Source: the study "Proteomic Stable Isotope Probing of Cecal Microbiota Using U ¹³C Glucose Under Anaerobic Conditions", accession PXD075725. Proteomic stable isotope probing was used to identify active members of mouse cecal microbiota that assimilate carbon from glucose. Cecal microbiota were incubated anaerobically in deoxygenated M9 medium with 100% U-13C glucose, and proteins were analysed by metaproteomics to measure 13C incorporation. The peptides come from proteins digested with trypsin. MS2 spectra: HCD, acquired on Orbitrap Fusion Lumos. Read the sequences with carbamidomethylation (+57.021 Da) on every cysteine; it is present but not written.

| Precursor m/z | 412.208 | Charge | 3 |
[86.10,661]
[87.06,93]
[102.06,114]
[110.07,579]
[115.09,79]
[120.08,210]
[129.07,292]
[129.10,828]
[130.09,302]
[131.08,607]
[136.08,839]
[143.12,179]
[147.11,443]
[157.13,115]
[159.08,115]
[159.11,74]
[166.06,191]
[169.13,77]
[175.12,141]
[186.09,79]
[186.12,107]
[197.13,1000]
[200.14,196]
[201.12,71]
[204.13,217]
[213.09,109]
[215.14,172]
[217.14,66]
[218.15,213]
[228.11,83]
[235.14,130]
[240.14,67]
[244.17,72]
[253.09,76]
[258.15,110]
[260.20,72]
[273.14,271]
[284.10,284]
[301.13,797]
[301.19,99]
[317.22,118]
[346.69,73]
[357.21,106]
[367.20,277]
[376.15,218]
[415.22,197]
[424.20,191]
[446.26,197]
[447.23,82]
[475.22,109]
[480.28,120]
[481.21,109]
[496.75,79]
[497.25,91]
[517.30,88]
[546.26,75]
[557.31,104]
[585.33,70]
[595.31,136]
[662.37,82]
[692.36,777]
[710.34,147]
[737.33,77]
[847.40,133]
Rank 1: EIYHPDYVAK - 99%
Calculated monoisotopic mass: 1233.6030 Da
Matched intensity: 47%
Bond coverage: 8 of 9
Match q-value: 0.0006
Stretches of unproven order: E1-I2
Annotation: Imm-L/I at 86.10; a1 at 102.06; Imm-H at 110.07; y1-18 at 129.10; y1-17 at 130.09; Imm-Y at 136.08; y1 at 147.11; y3^2 at 159.11; y2-18 at 200.14; y2-17 at 201.12; a2 at 215.14; y2 at 218.15; y3 at 317.22; y6^2 at 346.69; internal PDY at 376.15; y7^2 at 415.22; internal PDYV at 475.22; y4 at 480.28; y8^2 at 496.75; y8^2 M+1 at 497.25; internal PDYVA at 546.26; y5 at 595.31; y6 at 692.36; b6-18 at 737.33